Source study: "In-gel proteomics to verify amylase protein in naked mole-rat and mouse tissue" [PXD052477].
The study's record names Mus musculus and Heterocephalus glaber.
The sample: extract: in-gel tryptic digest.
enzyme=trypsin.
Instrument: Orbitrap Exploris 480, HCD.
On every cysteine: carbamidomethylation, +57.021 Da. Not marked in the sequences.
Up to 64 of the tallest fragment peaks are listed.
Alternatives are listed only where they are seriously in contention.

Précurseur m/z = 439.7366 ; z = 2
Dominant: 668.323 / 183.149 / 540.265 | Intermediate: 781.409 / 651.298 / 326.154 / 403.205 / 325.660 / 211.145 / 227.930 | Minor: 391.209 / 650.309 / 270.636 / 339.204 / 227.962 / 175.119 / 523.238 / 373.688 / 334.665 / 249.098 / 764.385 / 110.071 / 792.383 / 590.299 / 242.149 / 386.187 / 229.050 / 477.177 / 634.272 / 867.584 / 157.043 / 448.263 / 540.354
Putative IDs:
1. PIQHNNR	fairly confident
PTMs: none
Monoisotopic mass: 877.4518 Da
Precursor mass error: +7.7 ppm
Bonds covered: 5 of 6
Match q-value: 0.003
Source protein: Carbonic anhydrase (Ca1, A0AAX6ST34)
Location: 255-261
Taxon: Heterocephalus glaber
Precursor neutral mass: 877.459 Da
Peak assignments: {"110.071": "immonium H", "175.119": "y_1", "183.149": "a_2", "211.145": "b_2", "242.149": "int. IQ", "270.636": "y_4^2", "326.154": "y_5-NH3^2", "334.665": "y_5^2", "339.204": "b_3", "391.209": "y_6^2", "403.205": "y_3", "523.238": "y_4-NH3", "540.265": "y_4", "651.298": "y_5-NH3", "668.323": "y_5", "764.385": "y_6-NH3", "781.409": "y_6"}